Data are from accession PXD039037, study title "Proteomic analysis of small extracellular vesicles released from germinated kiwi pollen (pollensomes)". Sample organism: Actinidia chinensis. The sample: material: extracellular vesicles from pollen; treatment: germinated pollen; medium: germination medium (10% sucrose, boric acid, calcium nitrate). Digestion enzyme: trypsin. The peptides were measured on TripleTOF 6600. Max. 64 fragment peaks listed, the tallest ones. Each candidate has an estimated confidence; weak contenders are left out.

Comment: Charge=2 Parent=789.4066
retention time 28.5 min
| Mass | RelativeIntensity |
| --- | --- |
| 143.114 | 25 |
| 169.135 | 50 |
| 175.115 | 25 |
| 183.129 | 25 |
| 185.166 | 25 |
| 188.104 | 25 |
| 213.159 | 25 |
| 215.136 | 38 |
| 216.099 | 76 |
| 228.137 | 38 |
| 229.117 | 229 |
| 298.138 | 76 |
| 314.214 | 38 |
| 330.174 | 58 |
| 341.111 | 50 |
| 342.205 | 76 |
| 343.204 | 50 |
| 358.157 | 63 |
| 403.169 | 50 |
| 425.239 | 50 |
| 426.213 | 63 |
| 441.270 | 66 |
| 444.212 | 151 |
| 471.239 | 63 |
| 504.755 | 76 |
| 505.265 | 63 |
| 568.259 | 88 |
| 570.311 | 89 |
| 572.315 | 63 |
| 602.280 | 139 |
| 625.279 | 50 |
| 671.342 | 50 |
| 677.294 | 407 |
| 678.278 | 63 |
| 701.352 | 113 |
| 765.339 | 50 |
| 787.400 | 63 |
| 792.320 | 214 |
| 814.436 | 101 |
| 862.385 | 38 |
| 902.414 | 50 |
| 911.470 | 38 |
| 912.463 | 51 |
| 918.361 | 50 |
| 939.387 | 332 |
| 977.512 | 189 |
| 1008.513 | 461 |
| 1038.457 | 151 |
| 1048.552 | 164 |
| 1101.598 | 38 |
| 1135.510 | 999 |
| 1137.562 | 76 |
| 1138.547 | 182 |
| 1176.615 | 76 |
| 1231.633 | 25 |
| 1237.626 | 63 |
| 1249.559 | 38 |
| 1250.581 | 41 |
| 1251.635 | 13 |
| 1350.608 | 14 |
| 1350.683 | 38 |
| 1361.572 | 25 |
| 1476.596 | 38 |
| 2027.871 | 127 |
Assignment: VELVEPPPDAAVGER
Confidence: 0.90
Other possibilities: n/a
Calculated mass: 1576.8097 Da | Mass error: -7.0 ppm | Explained intensity: 18% | From protein: methionine--tRNA ligase (CEY00_Acc06638, A0A2R6R235) | Protein's organism: Actinidia chinensis | Precursor neutral mass: 1576.799 Da | Order not shown by the fragments: V1-E2, P7-E14
Assignments: 175.12 y1, 229.12 b2, 314.21 a3, 342.21 b3, 441.27 b4, 504.76 y10++, 570.31 b5, 911.47 y9, 1008.51 y10, 1137.56 y11